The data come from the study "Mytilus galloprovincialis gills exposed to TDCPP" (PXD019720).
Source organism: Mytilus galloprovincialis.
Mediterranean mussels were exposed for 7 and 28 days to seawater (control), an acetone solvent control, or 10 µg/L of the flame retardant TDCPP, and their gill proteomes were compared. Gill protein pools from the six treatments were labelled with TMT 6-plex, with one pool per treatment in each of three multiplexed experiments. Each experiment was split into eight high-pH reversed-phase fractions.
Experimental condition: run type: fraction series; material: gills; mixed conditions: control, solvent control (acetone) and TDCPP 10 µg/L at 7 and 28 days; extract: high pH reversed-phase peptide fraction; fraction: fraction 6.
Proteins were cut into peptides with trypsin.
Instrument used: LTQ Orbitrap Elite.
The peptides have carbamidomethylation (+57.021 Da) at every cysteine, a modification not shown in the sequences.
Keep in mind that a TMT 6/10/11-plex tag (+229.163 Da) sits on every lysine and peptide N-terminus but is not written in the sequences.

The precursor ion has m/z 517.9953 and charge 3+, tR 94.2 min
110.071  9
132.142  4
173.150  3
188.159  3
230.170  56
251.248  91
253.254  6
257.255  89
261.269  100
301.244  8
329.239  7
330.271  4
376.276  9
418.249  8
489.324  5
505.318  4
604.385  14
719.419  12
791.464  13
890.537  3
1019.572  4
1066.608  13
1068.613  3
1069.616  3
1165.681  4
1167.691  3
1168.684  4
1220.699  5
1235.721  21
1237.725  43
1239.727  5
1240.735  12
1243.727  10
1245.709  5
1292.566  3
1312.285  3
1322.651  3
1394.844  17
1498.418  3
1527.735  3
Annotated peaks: 376.276 = y1 +K, 505.318 = y2 +E, 604.385 = y3 +V, 719.419 = y4 +D, 329.239 = b1 +V, 301.244 = a1, 230.170 = whole tag
Call: VFKDVEK
Confidence in the match: high
Mods: only the fixed ones | Molecular formula: C64[13C]12H125N12[15N]3O18 | Calculated mass: 1550.9641 Da | Precursor error: +0.0 ppm | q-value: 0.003 | Source protein: Dipeptidase (MGAL_10B022806, A0A8B6DQE9) | Protein positions: 416-422 | Organism: Mytilus galloprovincialis | Neutral mass: 1550.964 Da | Order not shown by the fragments: F2-K3